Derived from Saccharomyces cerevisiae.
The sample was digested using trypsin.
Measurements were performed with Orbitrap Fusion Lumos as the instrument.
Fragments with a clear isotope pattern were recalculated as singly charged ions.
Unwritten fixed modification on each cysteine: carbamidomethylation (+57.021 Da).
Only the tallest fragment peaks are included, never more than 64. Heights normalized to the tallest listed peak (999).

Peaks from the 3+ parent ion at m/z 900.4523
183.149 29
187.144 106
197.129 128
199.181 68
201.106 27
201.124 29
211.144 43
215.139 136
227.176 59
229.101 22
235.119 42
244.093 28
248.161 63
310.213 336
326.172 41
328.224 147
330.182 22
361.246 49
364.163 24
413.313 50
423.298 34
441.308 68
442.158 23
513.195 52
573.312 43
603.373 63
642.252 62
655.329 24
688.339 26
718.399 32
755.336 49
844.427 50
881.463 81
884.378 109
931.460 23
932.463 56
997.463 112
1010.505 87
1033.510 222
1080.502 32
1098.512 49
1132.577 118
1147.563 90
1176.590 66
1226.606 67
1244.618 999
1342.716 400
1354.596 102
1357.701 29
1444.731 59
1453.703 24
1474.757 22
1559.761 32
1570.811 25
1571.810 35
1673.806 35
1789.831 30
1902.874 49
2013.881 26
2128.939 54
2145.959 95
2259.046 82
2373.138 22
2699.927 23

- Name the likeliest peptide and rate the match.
  ITLLLNENDNDSIPHEYDLELTK (prob. 99%)

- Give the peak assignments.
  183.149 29 int IP-CO
187.144 106 a2
197.129 128 b2-H2O
199.181 68 int LL-CO
201.106 27 none
201.124 29 int SI
211.144 43 int IP
215.139 136 b2
227.176 59 int LL
229.101 22 none
235.119 42 int PH
244.093 28 int NE
248.161 63 y2
310.213 336 b3-H2O
326.172 41 none
328.224 147 b3
330.182 22 none
361.246 49 y3
364.163 24 int PHE
413.313 50 a4
423.298 34 b4-H2O
441.308 68 b4
442.158 23 none
513.195 52 none
573.312 43 none
603.373 63 y5
642.252 62 int PHEYD
655.329 24 none
688.339 26 none
718.399 32 y6
755.336 49 int PHEYDL
844.427 50 none
881.463 81 y7
884.378 109 none
931.460 23 none
932.463 56 none
997.463 112 none
1010.505 87 y8
1033.510 222 none
1080.502 32 none
1098.512 49 none
1132.577 118 none
1147.563 90 y9
1176.590 66 none
1226.606 67 b21^2
1244.618 999 y10
1342.716 400 none
1354.596 102 none
1357.701 29 y11
1444.731 59 y12
1453.703 24 none
1474.757 22 none
1559.761 32 y13
1570.811 25 none
1571.810 35 none
1673.806 35 y14
1789.831 30 none
1902.874 49 y16
2013.881 26 none
2128.939 54 y18-NH3
2145.959 95 y18
2259.046 82 y19
2373.138 22 none
2699.927 23 none

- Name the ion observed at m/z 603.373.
  The peak at m/z 603.373 belongs to y5, i.e. the last 5 residues (LELTK), charge 1+.

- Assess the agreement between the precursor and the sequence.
  Calc. m/z 900.4519, error +0.5 ppm.

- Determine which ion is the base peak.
  Assignment for m/z 1244.618: y10, i.e. the last 10 residues (PHEYDLELTK), charge 1+.

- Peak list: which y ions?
  y2, y3, y5, y6, y7, y8, y9, y10, y11, y12, y13, y14, y16, y18 and y19.